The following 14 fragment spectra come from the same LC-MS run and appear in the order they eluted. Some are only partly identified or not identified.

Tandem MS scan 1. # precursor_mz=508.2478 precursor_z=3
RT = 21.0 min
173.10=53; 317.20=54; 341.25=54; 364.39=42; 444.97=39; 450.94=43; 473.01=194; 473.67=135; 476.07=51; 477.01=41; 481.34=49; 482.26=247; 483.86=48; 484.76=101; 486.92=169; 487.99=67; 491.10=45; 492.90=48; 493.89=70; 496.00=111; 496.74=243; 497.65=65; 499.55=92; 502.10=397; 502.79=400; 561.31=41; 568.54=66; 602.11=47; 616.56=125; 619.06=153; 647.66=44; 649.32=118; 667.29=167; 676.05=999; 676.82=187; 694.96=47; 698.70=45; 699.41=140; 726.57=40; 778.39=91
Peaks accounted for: y10²⁺ 568.54, y11²⁺ 619.06, y12²⁺ 676.05, y13²⁺ 726.57, y13³⁺ 484.76, b2 173.10, b5 502.10, y12-NH3²⁺ or y12-H2O²⁺ 667.29
Possible sequences: {"ATNTNPGSVSYHFK": "moderate"}

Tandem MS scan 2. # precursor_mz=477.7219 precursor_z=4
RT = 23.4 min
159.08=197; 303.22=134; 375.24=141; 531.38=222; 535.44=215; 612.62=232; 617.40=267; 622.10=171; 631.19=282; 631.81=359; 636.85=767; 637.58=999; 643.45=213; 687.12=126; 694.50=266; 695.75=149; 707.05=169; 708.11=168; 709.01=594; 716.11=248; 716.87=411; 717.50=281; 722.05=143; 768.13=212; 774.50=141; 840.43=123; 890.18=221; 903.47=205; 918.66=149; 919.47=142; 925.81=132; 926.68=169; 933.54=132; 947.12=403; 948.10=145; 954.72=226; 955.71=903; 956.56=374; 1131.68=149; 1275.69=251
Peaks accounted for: -
Possible sequences: no confident match

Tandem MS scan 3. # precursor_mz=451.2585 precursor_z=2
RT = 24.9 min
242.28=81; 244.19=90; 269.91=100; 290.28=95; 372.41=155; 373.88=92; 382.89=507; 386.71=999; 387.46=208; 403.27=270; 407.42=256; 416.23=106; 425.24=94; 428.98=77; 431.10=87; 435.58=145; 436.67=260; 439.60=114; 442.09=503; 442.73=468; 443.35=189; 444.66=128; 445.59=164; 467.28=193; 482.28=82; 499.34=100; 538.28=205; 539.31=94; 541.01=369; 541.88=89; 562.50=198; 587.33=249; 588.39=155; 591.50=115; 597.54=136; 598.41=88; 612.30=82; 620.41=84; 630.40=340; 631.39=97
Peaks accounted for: y2 290.28, y3 403.27, y5 630.40, y6²⁺ 372.41, b5 499.34, b5-NH3 482.28, a3 244.19, b6 or y5-H2O 612.30, precursor-H2O²⁺ 442.09, y5 M+1 631.39
Possible sequences: {"GTINILDR": "low"}

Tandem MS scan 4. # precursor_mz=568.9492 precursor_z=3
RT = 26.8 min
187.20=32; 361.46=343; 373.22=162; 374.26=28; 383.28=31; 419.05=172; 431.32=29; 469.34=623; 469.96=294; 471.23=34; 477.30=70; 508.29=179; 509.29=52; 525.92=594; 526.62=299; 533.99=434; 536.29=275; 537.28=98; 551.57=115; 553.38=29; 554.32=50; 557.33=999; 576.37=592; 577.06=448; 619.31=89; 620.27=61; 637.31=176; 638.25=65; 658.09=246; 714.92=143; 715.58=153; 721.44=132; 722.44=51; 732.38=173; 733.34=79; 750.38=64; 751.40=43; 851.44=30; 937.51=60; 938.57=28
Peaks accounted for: -
Possible sequences: no reliable match

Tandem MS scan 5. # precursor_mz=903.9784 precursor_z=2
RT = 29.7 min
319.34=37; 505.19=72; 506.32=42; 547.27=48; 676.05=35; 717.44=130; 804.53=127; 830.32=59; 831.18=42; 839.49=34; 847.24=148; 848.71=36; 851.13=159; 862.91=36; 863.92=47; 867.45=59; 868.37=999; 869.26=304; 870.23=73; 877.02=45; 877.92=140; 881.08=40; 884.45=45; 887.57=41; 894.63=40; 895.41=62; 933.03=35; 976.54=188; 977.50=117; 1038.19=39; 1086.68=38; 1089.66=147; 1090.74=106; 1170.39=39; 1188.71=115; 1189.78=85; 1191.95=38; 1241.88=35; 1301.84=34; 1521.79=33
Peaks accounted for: y3 319.34, y5 547.27, y7 804.53, y9 976.54, y10 1089.66, y11 1188.71, y12 1301.84, y15²⁺ 847.24, b4 505.19, b6 717.44, b8 887.57, b11-H2O 1241.88, precursor-H2O²⁺ 894.63, y9 M+1 977.50, y10 M+1 1090.74, y11 M+1 1189.78
Possible sequences: {"IPYMLVIGDKEVESGR with an M+1 precursor": "high"}
Theoretical neutral mass: 1804.9393 Da | Stretches of unproven order: P2-M4, K10-E11, V12-E13, S14-R16

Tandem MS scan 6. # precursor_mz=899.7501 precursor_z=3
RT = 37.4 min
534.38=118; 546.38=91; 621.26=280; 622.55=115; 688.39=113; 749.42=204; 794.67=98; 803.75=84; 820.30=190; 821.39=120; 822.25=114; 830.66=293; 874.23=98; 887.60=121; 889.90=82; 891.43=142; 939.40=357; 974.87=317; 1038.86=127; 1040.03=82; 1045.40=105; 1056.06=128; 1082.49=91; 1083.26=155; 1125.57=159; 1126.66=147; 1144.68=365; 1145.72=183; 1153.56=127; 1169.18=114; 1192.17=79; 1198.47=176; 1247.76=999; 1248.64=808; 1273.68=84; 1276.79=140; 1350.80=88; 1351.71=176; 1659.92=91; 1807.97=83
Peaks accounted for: y5 534.38, y6 621.26, y7 749.42, y8 820.30, y9 891.43, b10 1045.40, b11 1144.68, b12 1273.68, b15²⁺ 794.67, b18²⁺ 939.40, b19²⁺ 974.87, b20²⁺ 1038.86, b21²⁺ 1082.49, y8 M+1 821.39, b11 M+1 1145.72
Possible sequences: {"AGLTIDDMDLVEANEAFAAQSC[Carbamidomethyl]AVGK with an M+1 precursor": "high"}
Theoretical neutral mass: 2695.2469 Da | Stretches of unproven order: A1-L10, A13-E15, A16-F17, C22-K26

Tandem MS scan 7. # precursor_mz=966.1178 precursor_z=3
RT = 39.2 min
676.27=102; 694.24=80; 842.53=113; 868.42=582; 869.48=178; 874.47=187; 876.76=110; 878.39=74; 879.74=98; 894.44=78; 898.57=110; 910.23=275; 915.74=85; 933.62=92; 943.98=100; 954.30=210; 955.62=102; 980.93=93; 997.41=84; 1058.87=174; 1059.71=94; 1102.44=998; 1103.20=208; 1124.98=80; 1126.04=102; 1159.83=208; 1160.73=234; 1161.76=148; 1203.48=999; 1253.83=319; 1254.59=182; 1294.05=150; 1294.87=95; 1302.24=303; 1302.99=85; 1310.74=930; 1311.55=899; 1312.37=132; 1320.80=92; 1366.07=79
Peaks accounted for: y7 878.39, y16²⁺ 997.41, y18²⁺ 1102.44, y19²⁺ 1159.83, y20²⁺ 1203.48, y22²⁺ 1310.74, b6 694.24, b6-H2O 676.27, y21²⁺ or y10 1253.83
Possible sequences: {"YLNTSDPLELAEHC[Carbamidomethyl]MEDIDKDFIK": "high"}
Theoretical neutral mass: 2895.3307 Da | Stretches of unproven order: Y1-L2, N3-T4, P7-L8, E9-D17, I18-K24

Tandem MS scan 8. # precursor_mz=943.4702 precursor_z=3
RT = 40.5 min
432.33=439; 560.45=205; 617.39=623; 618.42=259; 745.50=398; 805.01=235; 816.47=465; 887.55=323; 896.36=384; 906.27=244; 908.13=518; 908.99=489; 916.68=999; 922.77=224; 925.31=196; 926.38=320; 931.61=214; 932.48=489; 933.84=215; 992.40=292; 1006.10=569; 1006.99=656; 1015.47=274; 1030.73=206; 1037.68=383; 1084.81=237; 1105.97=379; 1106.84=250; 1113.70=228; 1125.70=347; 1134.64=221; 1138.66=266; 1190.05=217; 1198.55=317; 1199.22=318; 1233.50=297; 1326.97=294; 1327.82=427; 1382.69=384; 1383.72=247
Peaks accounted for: -
Possible sequences: unknown

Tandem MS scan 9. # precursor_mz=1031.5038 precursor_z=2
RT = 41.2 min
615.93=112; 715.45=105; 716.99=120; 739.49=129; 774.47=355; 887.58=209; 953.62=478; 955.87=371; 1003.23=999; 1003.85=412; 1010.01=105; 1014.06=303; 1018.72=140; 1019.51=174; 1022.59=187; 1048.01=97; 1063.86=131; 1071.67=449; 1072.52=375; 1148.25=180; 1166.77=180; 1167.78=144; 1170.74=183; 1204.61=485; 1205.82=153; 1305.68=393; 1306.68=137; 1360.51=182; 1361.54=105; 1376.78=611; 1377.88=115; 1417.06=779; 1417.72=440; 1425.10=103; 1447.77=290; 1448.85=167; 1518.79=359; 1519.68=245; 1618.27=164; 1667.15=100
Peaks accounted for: y8 774.47, y9 887.58, y10 1018.72, y12 1204.61, y13 1305.68, y14 1376.78, y15 1447.77, y16 1518.79, y15-H2O²⁺ 715.45, b8-NH3 739.49, y13 M+1 1306.68, y14 M+1 1377.88, y15 M+1 1448.85, y16 M+1 1519.68
Possible sequences: {"TLNDVAAATADMLGDLAEAAK with an M+1 precursor": "high"}
Theoretical neutral mass: 2060.0096 Da | Stretches of unproven order: T1-V5, A10-D11, G14-K21

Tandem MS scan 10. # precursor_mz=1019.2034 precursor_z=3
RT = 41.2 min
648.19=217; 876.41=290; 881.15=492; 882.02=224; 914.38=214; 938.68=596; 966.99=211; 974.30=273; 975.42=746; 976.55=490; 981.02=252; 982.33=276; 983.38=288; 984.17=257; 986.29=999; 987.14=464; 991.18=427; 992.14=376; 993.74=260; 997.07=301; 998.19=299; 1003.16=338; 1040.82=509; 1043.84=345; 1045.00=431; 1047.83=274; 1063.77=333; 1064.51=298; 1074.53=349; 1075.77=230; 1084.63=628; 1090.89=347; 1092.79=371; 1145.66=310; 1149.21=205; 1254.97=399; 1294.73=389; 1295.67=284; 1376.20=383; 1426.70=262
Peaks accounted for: -
Possible sequences: no confident match

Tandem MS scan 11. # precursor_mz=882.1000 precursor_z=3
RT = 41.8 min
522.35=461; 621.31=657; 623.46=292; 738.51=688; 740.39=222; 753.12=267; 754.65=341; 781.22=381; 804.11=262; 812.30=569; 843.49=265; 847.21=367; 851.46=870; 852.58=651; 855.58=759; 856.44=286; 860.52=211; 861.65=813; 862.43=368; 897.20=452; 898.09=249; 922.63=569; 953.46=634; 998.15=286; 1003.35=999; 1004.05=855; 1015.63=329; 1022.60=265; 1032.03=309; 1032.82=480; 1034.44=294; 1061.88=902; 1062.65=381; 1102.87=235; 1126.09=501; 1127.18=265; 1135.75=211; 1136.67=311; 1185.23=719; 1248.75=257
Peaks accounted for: -
Possible sequences: unidentified

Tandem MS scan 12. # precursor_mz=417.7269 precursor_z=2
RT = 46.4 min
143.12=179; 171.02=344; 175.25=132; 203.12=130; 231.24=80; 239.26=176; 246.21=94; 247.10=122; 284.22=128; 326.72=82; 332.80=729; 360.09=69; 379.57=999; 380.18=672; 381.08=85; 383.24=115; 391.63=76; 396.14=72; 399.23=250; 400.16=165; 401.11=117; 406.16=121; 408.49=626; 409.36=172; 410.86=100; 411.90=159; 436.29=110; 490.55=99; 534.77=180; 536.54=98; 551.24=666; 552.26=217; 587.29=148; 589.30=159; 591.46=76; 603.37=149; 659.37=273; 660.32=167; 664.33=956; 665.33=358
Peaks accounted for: -
Possible sequences: no confident match

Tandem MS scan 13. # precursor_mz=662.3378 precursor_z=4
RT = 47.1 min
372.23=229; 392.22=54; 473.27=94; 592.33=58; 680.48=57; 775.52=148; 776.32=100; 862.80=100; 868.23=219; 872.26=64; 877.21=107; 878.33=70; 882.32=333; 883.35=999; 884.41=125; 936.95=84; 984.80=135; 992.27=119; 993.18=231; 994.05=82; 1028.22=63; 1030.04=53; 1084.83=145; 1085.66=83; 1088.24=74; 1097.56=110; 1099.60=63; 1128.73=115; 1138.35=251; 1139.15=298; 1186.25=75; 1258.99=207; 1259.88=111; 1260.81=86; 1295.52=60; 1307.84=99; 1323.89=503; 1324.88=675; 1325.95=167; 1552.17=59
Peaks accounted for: -
Possible sequences: unknown

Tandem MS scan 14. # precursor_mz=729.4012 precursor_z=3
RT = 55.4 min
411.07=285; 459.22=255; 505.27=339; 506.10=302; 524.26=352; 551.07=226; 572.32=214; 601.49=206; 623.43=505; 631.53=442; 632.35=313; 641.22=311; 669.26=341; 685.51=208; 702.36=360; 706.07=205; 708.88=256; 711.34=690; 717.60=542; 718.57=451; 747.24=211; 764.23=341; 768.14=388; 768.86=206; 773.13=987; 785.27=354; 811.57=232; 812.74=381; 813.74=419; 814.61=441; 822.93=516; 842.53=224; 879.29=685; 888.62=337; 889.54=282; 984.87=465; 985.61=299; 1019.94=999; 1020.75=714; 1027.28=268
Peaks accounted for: y4 459.22, y6 631.53, y7 702.36, y8 888.62, y11²⁺ 572.32, y16²⁺ 773.13, y17²⁺ 822.93, y18²⁺ 879.29, b6 641.22, b8 811.57, b10 985.61, b17²⁺ 813.74, b20²⁺ 984.87, y7-NH3 685.51, b4-H2O 411.07, b16-H2O²⁺ 768.86
Possible sequences: {"EEGLLVGISSGAALWAATQLAK with an M+1 precursor": "high"}
Theoretical neutral mass: 2184.1790 Da | Stretches of unproven order: E1-L4, G7-I8, A12-L14, Q19-L20, A21-K22

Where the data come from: This sample is of Eubacterium limosum origin. The study asks which enzymes let the human gut acetogen Eubacterium limosum demethylate proline betaine to N-methyl proline. Cells grown on defined medium with proline betaine were profiled by proteomics, and the proteomes were compared with lactate-grown cells to find the proline betaine:tetrahydrofolate methyltransferase system. Sample conditions: strain: ATCC 8486; material: cells; medium: defined medium with 50 mM proline betaine; treatment: growth substrate proline betaine. Protease for the digest: trypsin. Mass spectrometer: Orbitrap Fusion. Fragment m/z values are accurate only to about 0.5.